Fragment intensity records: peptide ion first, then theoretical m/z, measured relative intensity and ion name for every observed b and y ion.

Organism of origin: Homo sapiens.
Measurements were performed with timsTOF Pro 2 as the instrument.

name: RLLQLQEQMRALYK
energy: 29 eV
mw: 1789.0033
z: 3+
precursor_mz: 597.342
Ion m/z	Height	annotation
310.176	564	y2
376.742	999	b6^2
455.252	570	y7^2
494.297	886	y4
511.335	542	b4
624.419	339	b5
650.398	62	y5
684.382	327	b11^2
704.374	531	y11^2
740.924	779	b12^2
752.478	559	b6
760.916	508	y12^2
781.439	440	y6
817.458	406	y13^2
822.456	576	b13^2
881.520	356	b7
909.497	418	y7
1038.540	265	y8

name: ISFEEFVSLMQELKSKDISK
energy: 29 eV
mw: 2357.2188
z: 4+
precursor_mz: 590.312
Ion m/z	Height	annotation
462.256	251	y4
477.234	364	b4
524.306	360	y9^2
588.335	293	y10^2
590.351	127	y5
606.277	268	b5
653.855	999	y11^2
677.383	321	y6
710.397	576	y12^2
753.345	131	b6
753.913	530	y13^2
803.448	399	y14^2
805.478	258	y7
852.414	275	b7
876.982	268	y15^2
918.562	293	y8
941.503	321	y16^2
1006.024	360	y17^2
1047.604	371	y9
1175.663	95	y10

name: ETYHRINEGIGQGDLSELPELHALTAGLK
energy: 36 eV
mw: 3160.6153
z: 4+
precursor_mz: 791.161
Ion m/z	Height	annotation
575.335	999	y11^2
631.877	356	y12^2
673.424	502	y7
687.321	539	b5
699.842	544	b12^2
739.914	394	y14^2
785.866	567	b14^2
800.405	441	b6
810.483	385	y8
842.408	586	b15^2
950.445	572	b17^2
975.021	502	y19^2
1031.563	610	y20^2
1052.610	506	y10
1100.512	342	b9
1124.595	375	y22^2

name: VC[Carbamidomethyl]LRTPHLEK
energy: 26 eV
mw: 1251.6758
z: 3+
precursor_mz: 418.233
Ion m/z	Height	annotation
265.149	830	b4^2
389.239	876	y3
432.729	991	b7^2
526.298	630	y4
529.292	915	b4
577.311	999	y9^2
864.451	676	b7